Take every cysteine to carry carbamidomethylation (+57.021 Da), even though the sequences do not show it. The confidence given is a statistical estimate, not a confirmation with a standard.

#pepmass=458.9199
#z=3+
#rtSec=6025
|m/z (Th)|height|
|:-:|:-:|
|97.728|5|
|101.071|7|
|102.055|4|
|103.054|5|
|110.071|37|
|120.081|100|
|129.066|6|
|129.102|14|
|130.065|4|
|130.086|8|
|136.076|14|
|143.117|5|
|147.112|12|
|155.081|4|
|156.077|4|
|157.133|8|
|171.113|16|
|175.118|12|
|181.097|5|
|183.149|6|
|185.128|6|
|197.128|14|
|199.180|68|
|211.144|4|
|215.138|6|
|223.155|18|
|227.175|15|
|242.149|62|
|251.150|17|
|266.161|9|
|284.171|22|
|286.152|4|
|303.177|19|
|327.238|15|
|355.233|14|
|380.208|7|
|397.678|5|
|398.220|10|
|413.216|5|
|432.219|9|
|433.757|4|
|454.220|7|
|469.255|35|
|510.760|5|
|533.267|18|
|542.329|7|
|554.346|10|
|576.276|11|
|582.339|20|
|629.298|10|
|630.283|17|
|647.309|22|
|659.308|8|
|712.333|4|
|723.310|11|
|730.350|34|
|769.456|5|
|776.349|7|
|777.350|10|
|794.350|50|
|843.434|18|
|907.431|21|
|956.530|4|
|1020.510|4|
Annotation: 102.055 imm(E), 110.071 imm(H), 129.102 y1-H2O, 130.086 y1-NH3, 136.076 imm(Y), 147.112 y1, 199.180 a2, 227.175 b2, 242.149 int LGA, 266.161 y2-H2O, 284.171 y2, 327.238 a4, 355.233 b4, 397.678 y6(2+), 413.216 y3, 454.220 y7(2+), 510.760 y8(2+), 576.276 y4, 659.308 y5-CH4SO, 723.310 y5, 730.350 y6-CH4SO, 794.350 y6, 843.434 y7-CH4SO, 907.431 y7, 1020.510 y8
Best match: ILGALIAM(ox)YEHK
Probability: 99%
Monoisotopic mass: 1373.7377 Da; Explained intensity: 50%; Backbone bonds with an ion: 9 of 11; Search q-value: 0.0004; Precursor neutral mass: 1373.738 Da

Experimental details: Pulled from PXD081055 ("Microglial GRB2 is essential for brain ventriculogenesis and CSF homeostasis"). Sample source (organism): Mus musculus. Conditions of this sample: material: whole brain; genotype: wild type (Grb2 fl/fl control). The proteins had been digested by trypsin. Instrument: Q Exactive Plus (fragmentation by HCD).